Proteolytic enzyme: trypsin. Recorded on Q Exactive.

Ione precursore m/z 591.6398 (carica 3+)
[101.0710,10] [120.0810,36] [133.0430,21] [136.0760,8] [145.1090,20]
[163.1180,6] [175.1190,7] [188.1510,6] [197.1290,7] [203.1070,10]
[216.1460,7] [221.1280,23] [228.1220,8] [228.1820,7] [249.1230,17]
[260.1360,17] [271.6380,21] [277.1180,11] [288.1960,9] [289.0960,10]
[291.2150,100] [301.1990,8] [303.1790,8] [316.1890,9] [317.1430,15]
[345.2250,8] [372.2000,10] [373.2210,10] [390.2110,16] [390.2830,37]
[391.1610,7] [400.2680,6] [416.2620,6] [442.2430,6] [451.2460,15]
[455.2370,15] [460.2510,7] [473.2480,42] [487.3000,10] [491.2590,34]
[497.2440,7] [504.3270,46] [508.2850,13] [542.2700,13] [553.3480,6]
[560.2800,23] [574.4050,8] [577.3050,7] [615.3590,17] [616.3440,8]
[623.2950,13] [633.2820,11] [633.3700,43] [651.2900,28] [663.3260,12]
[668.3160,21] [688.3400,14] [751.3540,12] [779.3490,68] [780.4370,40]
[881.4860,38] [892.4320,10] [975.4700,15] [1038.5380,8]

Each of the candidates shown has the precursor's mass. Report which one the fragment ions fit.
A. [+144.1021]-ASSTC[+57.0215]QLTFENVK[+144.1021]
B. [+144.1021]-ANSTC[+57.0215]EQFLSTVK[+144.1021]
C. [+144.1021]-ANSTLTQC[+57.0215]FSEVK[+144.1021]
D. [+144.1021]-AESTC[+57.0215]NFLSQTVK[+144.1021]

The peptide is [+144.1021]-ASSTC[+57.0215]QLTFENVK[+144.1021] (A).

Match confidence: 0.99
Peak identities: 101.07 [imm. Q] | 120.08 [imm. F] | 133.04 [imm. C(cam)] | 145.11 [intact tag] | 188.15 [a1] | 216.15 [b1] | 221.13 [int TF-CO] | 249.12 [int TF] | 277.12 [int FE] | 289.10 [int C[+57.0215]Q] | 291.22 [y1] | 303.18 [b2] | 372.20 [b3-H2O] | 390.21 [b3] | 390.28 [y2] | 391.16 [int FEN] | 473.25 [b4-H2O] | 487.30 [y3-NH3] | 491.26 [b4] | 504.33 [y3] | 615.36 [y4-H2O] | 616.34 [y4-NH3] | 623.30 [a5] | 633.28 [b5-H2O] | 633.37 [y4] | 651.29 [b5] | 751.35 [a6] | 779.35 [b6] | 780.44 [y5] | 881.49 [y6] | 892.43 [b7] | 975.47 [b8-H2O]